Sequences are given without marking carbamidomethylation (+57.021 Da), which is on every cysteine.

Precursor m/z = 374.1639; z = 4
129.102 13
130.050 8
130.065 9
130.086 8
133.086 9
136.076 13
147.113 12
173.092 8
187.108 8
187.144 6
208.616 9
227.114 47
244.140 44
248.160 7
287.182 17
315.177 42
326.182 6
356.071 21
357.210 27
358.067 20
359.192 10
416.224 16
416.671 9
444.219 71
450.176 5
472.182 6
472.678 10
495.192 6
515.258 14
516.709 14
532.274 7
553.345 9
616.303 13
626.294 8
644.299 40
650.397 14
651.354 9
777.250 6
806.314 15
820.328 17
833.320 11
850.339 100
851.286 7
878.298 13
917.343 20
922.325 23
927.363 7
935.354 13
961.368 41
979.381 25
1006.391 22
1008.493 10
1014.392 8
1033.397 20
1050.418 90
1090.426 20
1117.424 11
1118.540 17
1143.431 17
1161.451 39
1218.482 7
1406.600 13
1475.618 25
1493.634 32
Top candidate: unknown
Precursor neutral mass: 1492.626 Da

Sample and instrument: The sample under study is from Mus musculus. Sample details: material: CD4+ effector T cells; extract: Strep-Tactin affinity purification of PD-1 complexes. Digestion of the proteins employed trypsin. The data come from Orbitrap Fusion Lumos. Fragments with a clear isotope pattern were recalculated as singly charged ions.